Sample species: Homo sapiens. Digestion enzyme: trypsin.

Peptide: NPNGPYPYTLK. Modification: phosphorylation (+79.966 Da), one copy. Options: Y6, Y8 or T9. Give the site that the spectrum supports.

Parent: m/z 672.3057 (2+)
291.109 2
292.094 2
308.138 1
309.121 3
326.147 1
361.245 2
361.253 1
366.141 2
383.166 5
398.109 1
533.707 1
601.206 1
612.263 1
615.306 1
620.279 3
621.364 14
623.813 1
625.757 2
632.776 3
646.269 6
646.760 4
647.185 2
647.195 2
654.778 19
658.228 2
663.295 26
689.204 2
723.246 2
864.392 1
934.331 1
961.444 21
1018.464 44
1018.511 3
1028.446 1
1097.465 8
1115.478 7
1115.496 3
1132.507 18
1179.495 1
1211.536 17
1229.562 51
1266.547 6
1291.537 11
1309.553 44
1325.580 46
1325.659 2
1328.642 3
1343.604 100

The site is Y6: NPNGPY[Phospho]PYTLK. The fragment evidence, y(5) at 621.364 and b(6) at 723.246, agrees with Y6 but not with Y8. Placement on Y6 fits y(3) at 361.245, y(5) at 621.364 and b(6) at 723.246; placement on T9 does not.

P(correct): 99%
Assigned peaks: {"308.138": "b(3)-18", "309.121": "b(3)-17", "326.147": "b(3)", "361.245": "y(3)", "366.141": "b(4)-17", "383.166": "b(4)", "398.109": "GPY[Phospho] internal", "601.206": "PY[Phospho]PY internal", "621.364": "y(5)", "663.295": "precursor-18(2+)", "723.246": "b(6)", "864.392": "y(6)", "961.444": "y(7)", "1018.464": "y(8)", "1115.478": "y(9)-17", "1132.507": "y(9)", "1179.495": "b(10)-18", "1229.562": "y(10)", "1343.604": "precursor"}